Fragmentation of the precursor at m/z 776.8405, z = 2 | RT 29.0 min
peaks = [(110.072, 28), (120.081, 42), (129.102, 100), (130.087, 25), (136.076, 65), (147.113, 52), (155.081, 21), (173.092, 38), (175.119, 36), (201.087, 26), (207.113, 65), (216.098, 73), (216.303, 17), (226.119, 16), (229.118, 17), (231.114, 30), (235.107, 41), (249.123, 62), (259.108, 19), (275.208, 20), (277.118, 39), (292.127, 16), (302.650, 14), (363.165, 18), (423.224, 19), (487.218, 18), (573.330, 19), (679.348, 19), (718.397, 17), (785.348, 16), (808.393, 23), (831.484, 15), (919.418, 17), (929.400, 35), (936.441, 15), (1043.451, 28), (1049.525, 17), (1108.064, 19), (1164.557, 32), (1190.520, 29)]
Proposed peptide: AYQFNGSTCSAFEK [firm]
Mods: none | Chemical formula: C68H97N17O23S | Monoisotopic mass: 1551.6664 Da | Error: +0.0 ppm | Explained intensity: 44% | Bond coverage: 7 of 13 | Precursor neutral mass: 1551.666 Da | Order not fixed by the main ion series: A1-Y2, G6-S7, T8-A11, F12-E13
Explained peaks:
y1	147.11
y3	423.22
y7	785.35
y9	929.40
y10	1043.45
y11	1190.52
b2	235.11
b3	363.17
y1-H2O	129.10
y1-NH3	130.09
a2	207.11
Imm-F	120.08
Imm-Y	136.08

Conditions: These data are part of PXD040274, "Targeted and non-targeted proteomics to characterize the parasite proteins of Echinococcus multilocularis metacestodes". Species sampled: Echinococcus multilocularis. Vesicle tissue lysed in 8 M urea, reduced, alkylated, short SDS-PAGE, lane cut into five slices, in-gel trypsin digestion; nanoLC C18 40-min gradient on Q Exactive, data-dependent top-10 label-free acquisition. Recorded for this sample: material: metacestode vesicle tissue; method: nanoLC C18, Q Exactive, data-dependent label-free. The peptides result from digestion with trypsin. Acquired with HCD fragmentation.